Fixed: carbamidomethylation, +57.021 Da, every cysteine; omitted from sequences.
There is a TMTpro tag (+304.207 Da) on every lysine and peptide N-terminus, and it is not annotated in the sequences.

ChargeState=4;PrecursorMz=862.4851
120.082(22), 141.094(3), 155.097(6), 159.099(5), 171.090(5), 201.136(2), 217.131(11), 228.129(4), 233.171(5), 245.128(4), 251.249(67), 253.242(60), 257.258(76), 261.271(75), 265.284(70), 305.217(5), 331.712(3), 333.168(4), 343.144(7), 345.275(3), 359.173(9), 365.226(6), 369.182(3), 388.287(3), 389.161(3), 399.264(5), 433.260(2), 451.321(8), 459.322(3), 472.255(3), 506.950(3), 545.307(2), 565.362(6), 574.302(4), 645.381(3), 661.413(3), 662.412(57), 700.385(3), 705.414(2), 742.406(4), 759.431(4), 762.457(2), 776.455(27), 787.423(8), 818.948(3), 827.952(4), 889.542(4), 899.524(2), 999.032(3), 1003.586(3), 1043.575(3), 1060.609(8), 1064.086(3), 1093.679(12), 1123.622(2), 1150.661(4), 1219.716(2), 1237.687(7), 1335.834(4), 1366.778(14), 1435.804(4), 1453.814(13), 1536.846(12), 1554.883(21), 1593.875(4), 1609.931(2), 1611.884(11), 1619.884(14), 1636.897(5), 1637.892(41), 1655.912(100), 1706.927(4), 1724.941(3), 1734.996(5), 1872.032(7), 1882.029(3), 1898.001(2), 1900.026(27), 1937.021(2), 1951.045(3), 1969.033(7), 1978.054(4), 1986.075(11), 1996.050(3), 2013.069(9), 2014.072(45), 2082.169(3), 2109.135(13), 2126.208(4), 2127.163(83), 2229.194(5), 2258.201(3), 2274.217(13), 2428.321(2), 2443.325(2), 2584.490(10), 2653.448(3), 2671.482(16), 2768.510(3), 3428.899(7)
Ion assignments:
imm F	120.082
internal PF	245.128
intact tag	305.217
y3++	331.712
internal PFN	359.173
y1	451.321
internal PFNL	472.255
y2	565.362
y3-NH3	645.381
y3	662.412
y4-NH3	759.431
y4	776.455
y5	889.542
b13-NH3++	999.032
y6	1003.586
y7-NH3	1043.575
y7	1060.609
b14++	1064.086
b4	1093.679
b6-H2O	1219.716
b7	1366.778
b8-H2O	1435.804
b8	1453.814
b9-H2O	1536.846
b9	1554.883
b10-H2O	1637.892
b10	1655.912
a12	1872.032
b12-H2O	1882.029
b12	1900.026
a13	1986.075
b13-H2O	1996.050
b13	2014.072
b14-H2O	2109.135
b14	2127.163
b15	2274.217
b19-H2O	2653.448
b19	2671.482
b20-NH3	2768.510
Proposed sequence: QKVEGSESTTPFNLFIGNLNPNK, probability 0.99
Monoisotopic mass: 3445.9027 Da
Precursor mass error: +2.5 ppm
Backbone bonds with an ion: 16 of 22
Order taken from the database: Q1-E4, G5-E7, P11-F12

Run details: The specimen is from Cricetulus griseus. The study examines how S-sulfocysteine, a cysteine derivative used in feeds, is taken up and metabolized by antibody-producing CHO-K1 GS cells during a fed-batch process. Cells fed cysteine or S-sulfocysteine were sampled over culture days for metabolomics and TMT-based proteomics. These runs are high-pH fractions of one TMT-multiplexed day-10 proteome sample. Sample details: run type: fraction series; strain: CHO-K1 GS; material: cells; extract: tryptic peptides, high pH reversed-phase fraction; fraction: fraction 4. Digestion: trypsin. The measurements were made on timsTOF Pro.